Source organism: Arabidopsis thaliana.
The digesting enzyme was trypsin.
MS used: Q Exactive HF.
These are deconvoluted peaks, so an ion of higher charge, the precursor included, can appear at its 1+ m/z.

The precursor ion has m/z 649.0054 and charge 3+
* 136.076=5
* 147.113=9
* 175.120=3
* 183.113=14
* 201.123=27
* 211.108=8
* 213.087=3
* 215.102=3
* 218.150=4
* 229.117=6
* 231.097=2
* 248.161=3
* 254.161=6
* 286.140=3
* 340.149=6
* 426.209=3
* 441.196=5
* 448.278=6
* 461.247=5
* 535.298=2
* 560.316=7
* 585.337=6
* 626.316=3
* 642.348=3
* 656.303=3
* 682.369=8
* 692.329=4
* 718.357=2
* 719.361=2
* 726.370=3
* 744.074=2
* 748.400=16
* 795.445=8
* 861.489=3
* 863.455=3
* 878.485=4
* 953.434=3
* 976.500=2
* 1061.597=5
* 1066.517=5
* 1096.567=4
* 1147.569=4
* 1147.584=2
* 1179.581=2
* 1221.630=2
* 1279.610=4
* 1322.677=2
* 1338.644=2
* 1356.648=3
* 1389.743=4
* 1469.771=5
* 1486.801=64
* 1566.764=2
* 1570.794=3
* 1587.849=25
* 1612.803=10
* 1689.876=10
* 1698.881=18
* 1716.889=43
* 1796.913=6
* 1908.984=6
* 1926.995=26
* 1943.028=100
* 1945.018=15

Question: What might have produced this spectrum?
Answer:
- EVETPGRN(deam)SLIYHSITK [90%]

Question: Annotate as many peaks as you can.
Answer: 136.08 imm Y, 147.11 y(1)+, 201.12 a(2)+, 211.11 b(2)-H2O+, 213.09 int ET-H2O, 229.12 b(2)+, 231.10 int ET, 248.16 y(2)+, 340.15 b(3)-H2O+, 426.21 int PGRN(deam), 441.20 b(4)-H2O+, 448.28 y(4)+, 585.34 y(5)+, 748.40 y(6)+, 861.49 y(7)+, 953.43 b(9)-H2O+, 1061.60 y(9)+, 1066.52 b(10)-H2O+, 1389.74 y(12)+, 1469.77 y(13)-NH3+, 1486.80 y(13)+, 1566.76 b(14)-H2O+, 1587.85 y(14)+, 1698.88 y(15)-H2O+, 1716.89 y(15)+

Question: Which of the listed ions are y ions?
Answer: y1, y2, y4, y5, y6, y7, y9, y12, y13, y14 and y15.

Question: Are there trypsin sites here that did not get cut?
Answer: The number of missed sites is 1: after R7.